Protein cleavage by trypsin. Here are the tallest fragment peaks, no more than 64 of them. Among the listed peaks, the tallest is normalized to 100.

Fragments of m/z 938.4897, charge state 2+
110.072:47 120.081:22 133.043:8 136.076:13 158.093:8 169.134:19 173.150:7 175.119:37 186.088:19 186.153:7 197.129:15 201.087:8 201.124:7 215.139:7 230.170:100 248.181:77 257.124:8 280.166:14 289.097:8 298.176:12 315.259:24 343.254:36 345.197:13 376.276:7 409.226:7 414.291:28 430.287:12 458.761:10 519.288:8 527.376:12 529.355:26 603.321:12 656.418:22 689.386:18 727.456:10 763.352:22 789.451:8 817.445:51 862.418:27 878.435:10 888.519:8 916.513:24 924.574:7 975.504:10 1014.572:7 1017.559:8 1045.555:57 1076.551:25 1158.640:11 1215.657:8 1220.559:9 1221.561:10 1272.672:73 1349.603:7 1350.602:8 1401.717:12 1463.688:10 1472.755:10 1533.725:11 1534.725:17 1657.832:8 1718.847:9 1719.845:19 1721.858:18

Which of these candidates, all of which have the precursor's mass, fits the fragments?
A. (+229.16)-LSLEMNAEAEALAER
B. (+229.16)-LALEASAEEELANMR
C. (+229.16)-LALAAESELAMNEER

Choose B, (+229.16)-LALEASAEEELANMR. How many b and y ions does each candidate match? 4 for A, 10 for B and 8 for C.

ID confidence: 99%
Peak identities: {"y1-NH3": 158.09, "y1": 175.12, "tag ion": 230.17, "a1": 315.26, "b1": 343.25, "b2": 414.29, "b3": 527.38, "b4": 656.42, "b5": 727.46, "b8": 1014.57, "y11": 1220.56, "y11 iso1": 1221.56, "y12": 1349.60, "y12 iso1": 1350.60, "y14": 1533.73, "y14 iso1": 1534.73}
Probably mixed in: (+229.16)-LSVC(+57.02)QVEIGQAEPVTIVC(+57.02)GASNVR/3 at m/z 939.16, with b2 430.29, b3 529.36, y6 603.32, b4 689.39, y7 763.35, b5 817.45, y8 862.42, b6 916.51, y9 975.50, b7 1045.56, y10 1076.55, b8 1158.64, b9 1215.66, y12 1272.67, y13 1401.72, y14 1472.76, y16 1657.83